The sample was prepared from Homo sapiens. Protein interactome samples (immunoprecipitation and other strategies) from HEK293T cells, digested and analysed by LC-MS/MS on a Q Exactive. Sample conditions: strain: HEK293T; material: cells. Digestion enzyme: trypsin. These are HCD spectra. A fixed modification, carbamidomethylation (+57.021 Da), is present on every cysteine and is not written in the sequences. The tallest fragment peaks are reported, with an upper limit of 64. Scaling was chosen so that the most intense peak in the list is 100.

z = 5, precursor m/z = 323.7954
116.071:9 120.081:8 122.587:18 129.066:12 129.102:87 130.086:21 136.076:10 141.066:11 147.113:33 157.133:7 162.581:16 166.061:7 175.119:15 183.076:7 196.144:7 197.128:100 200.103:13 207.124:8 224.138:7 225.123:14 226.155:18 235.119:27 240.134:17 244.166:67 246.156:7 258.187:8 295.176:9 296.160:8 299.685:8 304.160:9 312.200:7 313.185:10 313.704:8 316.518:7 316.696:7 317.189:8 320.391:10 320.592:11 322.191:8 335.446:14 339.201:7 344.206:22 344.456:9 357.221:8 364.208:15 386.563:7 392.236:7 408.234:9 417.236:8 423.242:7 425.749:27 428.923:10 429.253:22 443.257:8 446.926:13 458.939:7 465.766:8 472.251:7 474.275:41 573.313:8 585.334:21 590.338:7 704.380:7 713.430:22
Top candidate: QLAQKVPHKLNNPK (confidence 99%)
Monoisotopic mass: 1613.9366 Da; Mass error: +2.5 ppm; Explained intensity: 51%; Cleavages seen: 9 of 13; Protein match: U5 small nuclear ribonucleoprotein 200 kDa helicase (SNRNP200, O75643); Location: 1870-1883; Observed mass: 1613.941 Da
Assigned peaks: [(122.587, "y2^2"), (129.102, "y1-18"), (130.086, "y1-17"), (147.113, "y1"), (224.138, "b2-18"), (225.123, "b2-17"), (226.155, "y2-18"), (244.166, "y2"), (295.176, "b3-18"), (296.160, "b3-17"), (313.185, "b3"), (316.518, "y8^3"), (320.391, "parent-17^5"), (320.592, "parent-17^5 isotope"), (344.206, "b9^3"), (357.221, "y6^2"), (392.236, "y10^3"), (417.236, "y7-17^2"), (425.749, "y7^2"), (465.766, "y8-17^2"), (472.251, "y4"), (474.275, "y8^2"), (585.334, "y5"), (590.338, "internal PHKLN"), (704.380, "internal PHKLNN"), (713.430, "y6")]